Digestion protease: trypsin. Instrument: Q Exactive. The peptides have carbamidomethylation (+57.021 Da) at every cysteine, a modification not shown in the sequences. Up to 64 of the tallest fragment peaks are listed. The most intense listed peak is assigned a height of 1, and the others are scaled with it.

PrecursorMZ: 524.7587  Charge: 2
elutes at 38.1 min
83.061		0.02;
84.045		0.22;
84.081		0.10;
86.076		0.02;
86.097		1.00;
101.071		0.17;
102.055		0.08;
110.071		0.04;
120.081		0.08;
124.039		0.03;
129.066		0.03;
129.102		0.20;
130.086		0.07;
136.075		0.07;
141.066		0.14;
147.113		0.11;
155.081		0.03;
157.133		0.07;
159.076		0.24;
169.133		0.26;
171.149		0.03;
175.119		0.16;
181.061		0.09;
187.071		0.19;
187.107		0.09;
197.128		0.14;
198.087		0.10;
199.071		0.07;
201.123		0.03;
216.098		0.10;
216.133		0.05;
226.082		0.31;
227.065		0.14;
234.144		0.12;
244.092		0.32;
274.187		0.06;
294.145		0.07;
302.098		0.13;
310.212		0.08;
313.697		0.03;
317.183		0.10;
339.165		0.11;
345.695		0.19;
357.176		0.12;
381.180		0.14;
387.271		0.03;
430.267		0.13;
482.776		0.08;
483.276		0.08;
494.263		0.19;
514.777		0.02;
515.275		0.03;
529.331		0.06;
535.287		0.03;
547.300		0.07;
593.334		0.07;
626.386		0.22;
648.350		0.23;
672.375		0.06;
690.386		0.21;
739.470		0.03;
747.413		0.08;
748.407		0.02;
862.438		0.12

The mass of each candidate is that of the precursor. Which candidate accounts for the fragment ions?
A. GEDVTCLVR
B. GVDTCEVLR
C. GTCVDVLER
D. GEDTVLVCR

Option A: GEDVTCLVR. Compare the matched b and y ions: 9 for A, 2 for B, 2 for C and 6 for D.

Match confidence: secure
Fragment annotation:
175.119  y1 +R
274.187  y2 +V
387.271  y3 +L
547.300  y4 +C
648.350  y5 +T
747.413  y6 +V
862.438  y7 +D
187.071  b2 +GE
302.098  b3 +D
159.076  a2
84.045  imm(E-H2O)
86.097  imm(L/I)
102.055  imm(E)